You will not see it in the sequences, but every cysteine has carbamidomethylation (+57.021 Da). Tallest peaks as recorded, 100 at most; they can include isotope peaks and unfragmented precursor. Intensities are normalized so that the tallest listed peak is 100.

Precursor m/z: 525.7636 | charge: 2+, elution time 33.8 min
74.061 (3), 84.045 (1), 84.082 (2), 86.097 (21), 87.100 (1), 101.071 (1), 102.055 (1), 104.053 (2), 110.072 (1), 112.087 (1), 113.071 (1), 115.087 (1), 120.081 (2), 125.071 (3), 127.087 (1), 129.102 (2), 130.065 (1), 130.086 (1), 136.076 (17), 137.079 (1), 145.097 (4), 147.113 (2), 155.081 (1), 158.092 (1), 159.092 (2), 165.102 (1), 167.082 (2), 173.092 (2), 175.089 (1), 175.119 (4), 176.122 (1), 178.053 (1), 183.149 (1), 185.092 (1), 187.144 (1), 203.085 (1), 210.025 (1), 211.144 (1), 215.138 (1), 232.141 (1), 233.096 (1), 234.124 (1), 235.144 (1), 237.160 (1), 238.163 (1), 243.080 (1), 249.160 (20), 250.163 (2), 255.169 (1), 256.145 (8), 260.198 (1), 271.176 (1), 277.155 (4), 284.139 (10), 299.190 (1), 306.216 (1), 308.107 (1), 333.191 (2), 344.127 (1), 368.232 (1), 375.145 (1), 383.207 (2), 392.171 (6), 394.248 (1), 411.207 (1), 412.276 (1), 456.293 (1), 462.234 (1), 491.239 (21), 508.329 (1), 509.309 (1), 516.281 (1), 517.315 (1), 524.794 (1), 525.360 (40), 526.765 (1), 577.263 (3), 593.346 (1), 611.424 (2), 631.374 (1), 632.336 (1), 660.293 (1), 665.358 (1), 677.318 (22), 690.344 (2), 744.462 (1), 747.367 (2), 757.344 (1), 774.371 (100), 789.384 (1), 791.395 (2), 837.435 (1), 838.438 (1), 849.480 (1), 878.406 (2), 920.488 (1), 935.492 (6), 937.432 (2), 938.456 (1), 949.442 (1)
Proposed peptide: IYPWVCGR
How sure: 0.99
Precursor mass error: +0.9 ppm; Matched intensity: 66%; Measured neutral mass: 1049.513 Da
Fragment annotation: 86.097 = immonium L/I; 87.100 = immonium L/I 13C; 112.087 = immonium R-NH3; 136.076 = immonium Y; 137.079 = immonium Y 13C; 158.092 = y1-NH3; 159.092 = immonium W; 175.119 = y1; 176.122 = y1 13C; 232.141 = y2; 249.160 = a2; 250.163 = a2 13C; 256.145 = internal PW-CO; 277.155 = b2; 284.139 = internal PW; 375.145 = y3-NH3; 383.207 = internal PWV; 392.171 = y3; 491.239 = y4; 660.293 = y5-NH3; 677.318 = y5; 757.344 = y6-NH3; 774.371 = y6; 937.432 = y7

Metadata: The peptides result from digestion with trypsin. Data were collected on Q Exactive Plus.